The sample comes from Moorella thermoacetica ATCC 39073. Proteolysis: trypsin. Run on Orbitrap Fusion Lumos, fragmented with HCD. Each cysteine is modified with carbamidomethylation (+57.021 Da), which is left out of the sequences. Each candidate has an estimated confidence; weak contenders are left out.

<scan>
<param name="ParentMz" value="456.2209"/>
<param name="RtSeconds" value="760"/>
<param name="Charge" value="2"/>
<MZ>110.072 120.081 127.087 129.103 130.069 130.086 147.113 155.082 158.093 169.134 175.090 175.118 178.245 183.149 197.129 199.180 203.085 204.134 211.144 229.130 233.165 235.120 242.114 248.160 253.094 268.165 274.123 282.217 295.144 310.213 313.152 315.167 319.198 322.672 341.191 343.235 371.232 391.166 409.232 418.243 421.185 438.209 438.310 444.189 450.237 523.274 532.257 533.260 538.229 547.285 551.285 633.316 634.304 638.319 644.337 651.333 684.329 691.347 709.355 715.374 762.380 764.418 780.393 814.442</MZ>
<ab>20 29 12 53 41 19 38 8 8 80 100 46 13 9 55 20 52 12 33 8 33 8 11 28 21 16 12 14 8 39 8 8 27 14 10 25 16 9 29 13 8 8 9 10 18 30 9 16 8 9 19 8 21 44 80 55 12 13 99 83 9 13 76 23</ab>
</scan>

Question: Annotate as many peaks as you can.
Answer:
m/z 175.090: a2
m/z 709.355: y7
m/z 780.393: y8
m/z 129.103: y1-18
m/z 203.085: b2
m/z 638.319: y6
m/z 147.113: y1
m/z 248.160: y2
m/z 319.198: y3
m/z 130.086: y1-17
m/z 551.285: y5
m/z 450.237: y4
m/z 691.347: y7-18
m/z 274.123: b3
m/z 444.189: b5-18
m/z 391.166: internal ASTM
m/z 762.380: y8-18

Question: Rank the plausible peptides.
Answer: MAASTMATK (0.99)